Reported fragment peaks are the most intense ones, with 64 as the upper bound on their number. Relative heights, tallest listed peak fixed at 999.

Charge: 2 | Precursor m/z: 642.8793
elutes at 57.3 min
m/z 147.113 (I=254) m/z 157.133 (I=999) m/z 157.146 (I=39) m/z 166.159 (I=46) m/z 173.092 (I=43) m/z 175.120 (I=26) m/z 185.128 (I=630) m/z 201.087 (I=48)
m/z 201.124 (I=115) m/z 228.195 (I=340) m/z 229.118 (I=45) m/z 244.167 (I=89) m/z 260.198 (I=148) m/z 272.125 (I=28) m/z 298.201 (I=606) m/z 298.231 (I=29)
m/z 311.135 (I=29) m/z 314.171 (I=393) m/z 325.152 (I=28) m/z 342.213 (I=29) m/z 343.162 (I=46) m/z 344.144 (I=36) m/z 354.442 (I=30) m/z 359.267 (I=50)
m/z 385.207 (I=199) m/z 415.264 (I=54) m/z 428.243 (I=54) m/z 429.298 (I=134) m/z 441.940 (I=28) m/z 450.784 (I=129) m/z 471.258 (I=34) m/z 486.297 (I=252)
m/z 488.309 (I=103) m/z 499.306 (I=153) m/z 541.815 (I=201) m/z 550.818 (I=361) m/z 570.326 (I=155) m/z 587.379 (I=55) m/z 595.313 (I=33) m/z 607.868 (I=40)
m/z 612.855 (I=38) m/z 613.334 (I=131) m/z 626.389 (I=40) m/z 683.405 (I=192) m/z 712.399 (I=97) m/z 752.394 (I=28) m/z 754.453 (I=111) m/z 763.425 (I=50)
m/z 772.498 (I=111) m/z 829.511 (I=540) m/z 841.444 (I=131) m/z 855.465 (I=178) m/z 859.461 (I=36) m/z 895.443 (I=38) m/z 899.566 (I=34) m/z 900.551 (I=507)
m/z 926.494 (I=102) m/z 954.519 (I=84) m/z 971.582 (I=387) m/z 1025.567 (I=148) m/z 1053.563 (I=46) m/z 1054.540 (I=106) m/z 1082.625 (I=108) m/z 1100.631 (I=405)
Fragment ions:
ion	m/z
y(1)	147.113
a(2)	157.133
int EA-CO	173.092
b(2)	185.128
int EA	201.087
int VE-CO	201.124
int VE	229.118
y(2)	260.198
int EAA	272.125
b(3)	314.171
int GGKV	342.213
y(3)	359.267
b(4)	385.207
y(8) 2+	415.264
y(9) 2+	450.784
y(10) 2+	486.297
y(4)	488.309
y(11)-H2O 2+	541.815
y(11) 2+	550.818
y(5)	587.379
y(7)	772.498
y(8)	829.511
y(9)	900.551
b(10)	926.494
y(10)	971.582
b(11)	1025.567
y(11)-H2O	1082.625
y(11)	1100.631
Best match: AIEAAGGKVEVIK - 99%
Elemental formula: C57H101N15O18
Calculated monoisotopic mass: 1283.7449 Da
Error: -0.7 ppm
Explained intensity: 66%
Taxon: Bdellovibrio bacteriovorus

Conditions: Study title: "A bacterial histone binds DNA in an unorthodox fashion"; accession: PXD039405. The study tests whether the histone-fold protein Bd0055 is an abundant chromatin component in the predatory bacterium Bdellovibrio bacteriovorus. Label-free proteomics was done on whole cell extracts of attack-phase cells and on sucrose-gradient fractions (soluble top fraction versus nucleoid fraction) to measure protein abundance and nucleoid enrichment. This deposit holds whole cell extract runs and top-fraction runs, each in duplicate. The sample: organism: Bdellovibrio bacteriovorus; material: cells; extract: whole cell extract; method: Q Exactive, HCD, 120 min gradient. Digested with trypsin. The fragmentation method was HCD.